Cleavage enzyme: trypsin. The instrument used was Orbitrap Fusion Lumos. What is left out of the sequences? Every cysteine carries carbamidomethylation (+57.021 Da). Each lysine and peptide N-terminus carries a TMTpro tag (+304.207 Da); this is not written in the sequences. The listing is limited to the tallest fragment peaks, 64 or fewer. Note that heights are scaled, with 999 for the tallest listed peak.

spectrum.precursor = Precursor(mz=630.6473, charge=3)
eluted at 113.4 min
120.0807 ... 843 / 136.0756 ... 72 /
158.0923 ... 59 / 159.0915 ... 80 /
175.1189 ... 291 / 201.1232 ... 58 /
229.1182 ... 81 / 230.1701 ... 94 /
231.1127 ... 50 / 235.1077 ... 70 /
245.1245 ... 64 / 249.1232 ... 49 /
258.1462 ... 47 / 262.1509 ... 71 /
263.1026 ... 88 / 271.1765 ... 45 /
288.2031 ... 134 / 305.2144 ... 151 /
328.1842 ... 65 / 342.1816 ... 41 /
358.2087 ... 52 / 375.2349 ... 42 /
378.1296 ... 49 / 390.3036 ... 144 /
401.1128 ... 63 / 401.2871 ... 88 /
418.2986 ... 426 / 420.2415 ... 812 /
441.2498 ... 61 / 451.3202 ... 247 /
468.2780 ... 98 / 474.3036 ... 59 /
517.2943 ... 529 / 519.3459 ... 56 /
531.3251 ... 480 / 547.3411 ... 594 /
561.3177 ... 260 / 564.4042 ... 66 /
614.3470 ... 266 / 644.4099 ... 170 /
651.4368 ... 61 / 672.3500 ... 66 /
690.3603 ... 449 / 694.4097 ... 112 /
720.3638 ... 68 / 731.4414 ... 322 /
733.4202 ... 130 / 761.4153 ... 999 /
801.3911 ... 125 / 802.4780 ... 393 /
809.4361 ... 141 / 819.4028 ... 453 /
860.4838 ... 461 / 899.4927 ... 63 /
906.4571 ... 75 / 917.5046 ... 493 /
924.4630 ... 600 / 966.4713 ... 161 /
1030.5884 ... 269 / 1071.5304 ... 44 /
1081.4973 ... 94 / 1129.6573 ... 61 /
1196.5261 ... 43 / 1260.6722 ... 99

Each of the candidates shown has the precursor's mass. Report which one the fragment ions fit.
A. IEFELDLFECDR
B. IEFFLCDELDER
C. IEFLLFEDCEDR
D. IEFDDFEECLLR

Answer: D, IEFDDFEECLLR. Matches (b and y ions) = 5 for A, 5 for B, 5 for C and 15 for D.

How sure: 99%
Ion assignments: immonium F (120.0807); y1-NH3 (158.0923); y1 (175.1189); int. FD-CO (235.1077); int. FD (263.1026); y2-NH3 (271.1765); y2 (288.2031); cleaved tag (305.2144); int. FDD (378.1296); a1 (390.3036); y3 (401.2871); b1 (418.2986); a2 (519.3459); b2 (547.3411); y4 (561.3177); y5-H2O (672.3500); y5 (690.3603); b3 (694.4097); y6-H2O (801.3911); b4 (809.4361); y6 (819.4028); b5-H2O (906.4571); b5 (924.4630); y7 (966.4713); b6 (1071.5304); y8 (1081.4973); y9 (1196.5261)